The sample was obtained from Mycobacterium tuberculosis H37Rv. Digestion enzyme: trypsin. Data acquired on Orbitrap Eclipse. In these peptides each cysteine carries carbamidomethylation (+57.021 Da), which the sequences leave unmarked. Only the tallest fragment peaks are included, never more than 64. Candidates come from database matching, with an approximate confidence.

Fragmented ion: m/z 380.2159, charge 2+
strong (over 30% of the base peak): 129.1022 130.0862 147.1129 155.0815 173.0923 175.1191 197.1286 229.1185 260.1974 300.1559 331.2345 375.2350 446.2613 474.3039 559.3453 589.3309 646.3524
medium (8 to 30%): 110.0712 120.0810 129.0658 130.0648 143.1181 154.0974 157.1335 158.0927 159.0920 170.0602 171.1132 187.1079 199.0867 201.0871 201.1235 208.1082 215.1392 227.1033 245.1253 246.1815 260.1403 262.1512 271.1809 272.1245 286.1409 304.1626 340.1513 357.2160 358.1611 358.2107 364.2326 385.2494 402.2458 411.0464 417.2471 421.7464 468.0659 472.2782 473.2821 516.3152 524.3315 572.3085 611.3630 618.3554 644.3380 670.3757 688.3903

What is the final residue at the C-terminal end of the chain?
Lysine [K].

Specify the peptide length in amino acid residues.
Peptide length = 7 residues.

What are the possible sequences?
AELDALK
Confidence: 0.99
Other contenders: none close

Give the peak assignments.
y1-H2O	129.1022
y1-NH3	130.0862
y1	147.1129
a2	173.0923
b2	201.0871
y2	260.1974
int. LDA	300.1559
y3	331.2345
int. ELD-H2O	340.1513
int. ELD	358.1611
y4	446.2613
y5	559.3453
y6-H2O	670.3757
y6	688.3903

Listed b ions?
b2.

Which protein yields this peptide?
Peptide chain release factor 2 (prfB, P9WHG1), residues 306 to 312.

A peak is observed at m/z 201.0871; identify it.
m/z 201.0871 is b2: the first 2 residues (AE), charge 1+.

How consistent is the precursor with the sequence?
The m/z should be 380.2160 in theory, so the error is -0.2 ppm.